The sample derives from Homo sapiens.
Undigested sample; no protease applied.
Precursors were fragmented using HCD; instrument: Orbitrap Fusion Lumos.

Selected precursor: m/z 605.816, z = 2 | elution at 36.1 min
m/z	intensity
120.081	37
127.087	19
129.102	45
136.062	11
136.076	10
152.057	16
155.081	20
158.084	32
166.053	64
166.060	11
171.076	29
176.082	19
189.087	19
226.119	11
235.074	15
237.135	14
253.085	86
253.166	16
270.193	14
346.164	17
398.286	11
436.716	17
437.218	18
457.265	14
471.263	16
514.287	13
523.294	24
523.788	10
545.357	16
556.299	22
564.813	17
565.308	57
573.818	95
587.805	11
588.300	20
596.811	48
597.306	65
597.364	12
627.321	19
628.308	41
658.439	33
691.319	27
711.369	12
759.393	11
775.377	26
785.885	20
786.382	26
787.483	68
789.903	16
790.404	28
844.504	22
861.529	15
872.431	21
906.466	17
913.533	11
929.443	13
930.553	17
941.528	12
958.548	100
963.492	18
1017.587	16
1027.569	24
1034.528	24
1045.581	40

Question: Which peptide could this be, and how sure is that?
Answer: IRKFLEGNSM[Oxidation] - very high

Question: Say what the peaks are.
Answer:
- 166.05: y1
- 253.09: y2
- 270.19: b2
- 398.29: b3
- 545.36: b4
- 658.44: b5
- 787.48: b6
- 844.50: b7
- 958.55: b8
- 1045.58: b9
- 523.29: b9^2
- 189.09: y2-CH4SO
- 235.07: y2-H2O
- 253.17: b2-NH3
- 941.53: b8-NH3
- 471.26: b8-NH3^2
- 1027.57: b9-H2O
- 514.29: b9-H2O^2
- 930.55: a8
- 1017.59: a9
- 573.82: p-CH4SO^2
- 596.81: p-H2O^2
- 597.31: p-NH3^2
- 120.08: Imm-F

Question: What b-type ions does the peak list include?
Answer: b2, b3, b4, b5, b6, b7, b8 and b9.

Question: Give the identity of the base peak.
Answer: mz=958.548; ion=b8; description=the first 8 residues (IRKFLEGN), charge 1+

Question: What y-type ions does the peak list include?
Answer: y1 and y2.